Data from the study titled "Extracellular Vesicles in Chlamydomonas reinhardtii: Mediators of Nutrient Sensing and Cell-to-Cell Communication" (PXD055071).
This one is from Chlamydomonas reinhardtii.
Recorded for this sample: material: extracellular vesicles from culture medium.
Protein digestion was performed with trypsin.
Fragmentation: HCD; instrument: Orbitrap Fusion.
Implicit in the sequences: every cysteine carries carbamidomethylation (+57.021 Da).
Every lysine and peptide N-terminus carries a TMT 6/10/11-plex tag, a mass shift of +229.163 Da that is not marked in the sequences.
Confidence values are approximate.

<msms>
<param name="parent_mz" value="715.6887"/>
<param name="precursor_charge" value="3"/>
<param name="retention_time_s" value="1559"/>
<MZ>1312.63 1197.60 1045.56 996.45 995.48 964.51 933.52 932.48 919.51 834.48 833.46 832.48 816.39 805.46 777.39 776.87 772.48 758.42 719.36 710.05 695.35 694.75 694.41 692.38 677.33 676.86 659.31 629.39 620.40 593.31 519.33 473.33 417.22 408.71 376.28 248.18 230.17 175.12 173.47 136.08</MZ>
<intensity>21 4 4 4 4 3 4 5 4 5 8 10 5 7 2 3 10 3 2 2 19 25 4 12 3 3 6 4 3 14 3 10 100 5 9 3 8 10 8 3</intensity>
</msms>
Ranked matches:
- TFDVINYDDPREFER, 99%
PTMs: only the fixed ones
Formula: C93[13C]4H142N23[15N]O31
Calculated monoisotopic mass: 2144.0377 Da
Error: +3.0 ppm
Order not shown by the fragments: T1-D3, Y7-D8, P10-E14
Peak identities: 136.08 (imm Y), 175.12 (y_1), 230.17 (whole tag), 408.71 (y_6-NH3++), 417.22 (y_6++), 593.31 (b_3), 659.31 (internal PREFE), 692.38 (b_4), 776.87 (y_12++), 805.46 (b_5), 919.51 (b_6), 1197.60 (b_8), 1312.63 (b_9)